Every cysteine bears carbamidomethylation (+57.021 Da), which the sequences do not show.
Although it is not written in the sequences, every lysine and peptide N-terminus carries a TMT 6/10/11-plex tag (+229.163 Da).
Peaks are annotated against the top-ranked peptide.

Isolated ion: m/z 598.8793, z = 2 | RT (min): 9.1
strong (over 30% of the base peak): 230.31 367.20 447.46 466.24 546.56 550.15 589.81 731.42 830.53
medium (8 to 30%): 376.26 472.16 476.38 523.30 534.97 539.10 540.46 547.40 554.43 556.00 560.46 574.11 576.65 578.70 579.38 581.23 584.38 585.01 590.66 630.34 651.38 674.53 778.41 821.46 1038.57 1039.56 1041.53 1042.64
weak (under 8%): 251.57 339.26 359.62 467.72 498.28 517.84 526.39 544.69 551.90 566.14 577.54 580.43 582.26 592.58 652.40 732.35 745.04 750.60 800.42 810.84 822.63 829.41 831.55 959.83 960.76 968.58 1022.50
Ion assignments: 376.26 -> y_1; 447.46 -> y_2; 546.56 -> y_3; 674.53 -> y_4; 731.42 -> y_5; 830.53 -> y_6; 367.20 -> b_1; 466.24 -> b_2; 523.30 -> b_3; 651.38 -> b_4; 821.46 -> b_6; 339.26 -> a_1; 589.81 -> parent-H2O++; 547.40 -> y_3 isotope; 652.40 -> b_4 isotope; 822.63 -> b_6 isotope; 831.55 -> y_6 isotope
Rank 1: HVGQVAK
Match confidence: confident, 99%
Also possible: none found
Modified residues: only the fixed ones | Theoretical neutral mass: 1195.7443 Da | Precursor mass error: -0.2 ppm | Backbone bonds with an ion: 6 of 6 | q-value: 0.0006 | Protein: NudC domain-containing protein 1 (Nudcd1, Q6PIP5)

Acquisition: Species listed for the study: Homo sapiens and Mus musculus. Sample details: material: sorted blood reticulocytes; method: TMT multiplexed, SPS-MS3 with FAIMS; fraction: BPRP fraction 08. Enzyme: trypsin. Fragmented by CID. Fragment tolerance: 0.5 m/z.